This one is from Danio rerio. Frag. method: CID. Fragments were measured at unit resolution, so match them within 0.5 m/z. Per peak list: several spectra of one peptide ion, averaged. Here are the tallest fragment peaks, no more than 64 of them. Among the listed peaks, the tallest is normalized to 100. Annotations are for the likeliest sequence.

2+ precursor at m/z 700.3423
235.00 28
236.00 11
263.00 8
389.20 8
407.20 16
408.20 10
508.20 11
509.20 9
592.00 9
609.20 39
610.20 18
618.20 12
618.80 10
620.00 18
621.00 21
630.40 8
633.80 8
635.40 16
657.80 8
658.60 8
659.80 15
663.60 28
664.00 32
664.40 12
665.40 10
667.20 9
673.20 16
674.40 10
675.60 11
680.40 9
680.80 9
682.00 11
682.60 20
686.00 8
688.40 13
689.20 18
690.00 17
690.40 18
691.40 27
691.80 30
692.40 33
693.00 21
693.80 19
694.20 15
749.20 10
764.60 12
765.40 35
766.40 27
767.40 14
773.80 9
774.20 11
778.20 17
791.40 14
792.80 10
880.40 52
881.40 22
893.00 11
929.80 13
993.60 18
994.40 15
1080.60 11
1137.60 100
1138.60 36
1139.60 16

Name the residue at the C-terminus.
Lysine, K.

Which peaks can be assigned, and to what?
508.20 y4
609.20 y5
765.40 y7
880.40 y8
1080.60 y10
1137.60 y11
263.00 b2
635.40 b6
692.40 b7
791.40 b8
690.40 y6-18
407.20 y3 or b4
993.60 y9 or b10
610.20 y5 13C
881.40 y8 13C
1138.60 y11 13C

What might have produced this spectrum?
YVGSLDGVTTMEK - secure, 99%

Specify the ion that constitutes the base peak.
m/z 1137.60 is y11: the last 11 residues (GSLDGVTTMEK), charge 1+.

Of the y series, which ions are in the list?
y4, y5, y7, y8, y10 and y11.

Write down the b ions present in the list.
b2, b6, b7 and b8.